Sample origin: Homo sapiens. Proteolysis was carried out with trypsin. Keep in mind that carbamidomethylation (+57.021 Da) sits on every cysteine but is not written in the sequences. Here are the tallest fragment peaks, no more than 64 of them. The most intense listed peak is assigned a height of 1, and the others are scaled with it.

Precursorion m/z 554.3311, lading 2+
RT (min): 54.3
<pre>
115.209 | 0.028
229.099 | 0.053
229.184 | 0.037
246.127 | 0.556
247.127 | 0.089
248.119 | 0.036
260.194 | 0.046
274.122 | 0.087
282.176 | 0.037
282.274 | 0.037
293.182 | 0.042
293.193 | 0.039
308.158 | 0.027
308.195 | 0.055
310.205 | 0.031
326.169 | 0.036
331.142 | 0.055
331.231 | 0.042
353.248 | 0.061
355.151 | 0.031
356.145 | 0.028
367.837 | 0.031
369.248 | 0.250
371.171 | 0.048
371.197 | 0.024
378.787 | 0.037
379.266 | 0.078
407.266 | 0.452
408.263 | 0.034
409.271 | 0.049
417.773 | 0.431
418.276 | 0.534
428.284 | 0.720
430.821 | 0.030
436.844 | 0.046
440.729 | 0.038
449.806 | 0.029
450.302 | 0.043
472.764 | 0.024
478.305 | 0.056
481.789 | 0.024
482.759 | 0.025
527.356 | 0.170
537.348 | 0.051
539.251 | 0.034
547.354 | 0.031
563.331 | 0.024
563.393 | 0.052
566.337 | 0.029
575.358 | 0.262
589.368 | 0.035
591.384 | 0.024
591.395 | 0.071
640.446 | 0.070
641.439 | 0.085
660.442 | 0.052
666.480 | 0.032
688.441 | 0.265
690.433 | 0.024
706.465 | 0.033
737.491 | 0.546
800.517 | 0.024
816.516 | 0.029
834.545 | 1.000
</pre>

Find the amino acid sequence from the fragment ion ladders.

The precursor's neutral mass is 1106.648 Da, given m/z 554.3311 and charge 2+.

The y series goes from the C-terminus, and its starting value is water plus a proton (19.018):
y2 260.194: +241.176 = a gap that may be K + L/I (this step gives no order)
y3 331.231: +71.037 = A
y4 428.284: +97.053 = P
y5 527.356: +99.072 = V
y6 640.446: +113.090 = L/I
y7 737.491: +97.045 = P
y8 834.545: +97.054 = P
Interval from the last y ion to the full peptide (MH+): 273.11 = a gap that may be C(+57.02) + L/I, or S + W (this step gives no order)

Reading the b ions from the N-terminus, with a proton (1.007) as the start:
b2 274.122: +273.115 = a gap that may be C(+57.02) + L/I, or S + W (this step gives no order)
b3 371.171: +97.049 = P

From these steps alone: [273.115 Da]PPLVPA[241.176 Da]. Any L could be I.

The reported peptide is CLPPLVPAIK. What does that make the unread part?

The gap of 273.115 is C[Carbamidomethyl]L, calculated 273.115.
The gap of 241.176 is IK, calculated 241.179.
Total: 1106.652 Da calculated, 1106.648 Da from the precursor.

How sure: very high
Annotated peaks: 246.127 is a2 | 260.194 is y2 | 274.122 is b2 | 308.195 is int. LPP | 331.231 is y3 | 369.248 is y7++ | 371.171 is b3 | 407.266 is int. PPLV | 417.773 is y8++ | 428.284 is y4 | 527.356 is y5 | 591.384 is int. PLVPAI | 640.446 is y6 | 737.491 is y7 | 834.545 is y8